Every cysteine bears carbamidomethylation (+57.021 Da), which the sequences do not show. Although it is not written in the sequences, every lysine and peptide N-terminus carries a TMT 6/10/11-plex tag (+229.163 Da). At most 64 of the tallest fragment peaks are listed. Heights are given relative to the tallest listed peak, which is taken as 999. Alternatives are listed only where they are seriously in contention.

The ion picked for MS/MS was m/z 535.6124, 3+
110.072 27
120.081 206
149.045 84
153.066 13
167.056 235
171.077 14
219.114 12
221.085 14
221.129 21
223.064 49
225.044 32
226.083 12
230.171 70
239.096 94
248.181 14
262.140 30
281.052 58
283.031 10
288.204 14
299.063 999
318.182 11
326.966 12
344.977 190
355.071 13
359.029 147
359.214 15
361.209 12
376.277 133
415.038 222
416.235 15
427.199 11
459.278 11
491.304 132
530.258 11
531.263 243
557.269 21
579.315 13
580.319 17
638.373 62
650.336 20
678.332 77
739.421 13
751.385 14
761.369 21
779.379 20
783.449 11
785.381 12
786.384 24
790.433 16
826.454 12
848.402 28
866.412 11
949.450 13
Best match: EGN(+0.98)FTSTFDK
Confidence: 99%
Lower-ranked matches: n/a
Mods: deamidation on N3
Elemental formula: C66[13C]8H111N13[15N]2O24
Calculated monoisotopic mass: 1603.8135 Da
Precursor mass error: +1.1 ppm
Protein: Protein Z-dependent protease inhibitor (Serpina10, Q8R121)
Location: 276-285
Precursor neutral mass: 1603.815 Da
Fragment matches: y1 +K = 376.277; y2 +D = 491.304; y3 +F = 638.373; y4 +T = 739.421; y5 +S = 826.454; b1 +E = 359.214; b2 +G = 416.235; b3 +N(+0.98) = 531.263; b4 +F = 678.332; b5 +T = 779.379; b6 +S = 866.412; y4-H2O^2 = 361.209; b5-H2O = 761.369; b6-H2O = 848.402; b7-H2O = 949.450; a4 = 650.336; a5 = 751.385; imm. F = 120.081; tag ion = 230.171

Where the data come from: The sample analysed here came from Mus musculus. The sample: strain: C57BL/6J; material: pancreatic islets.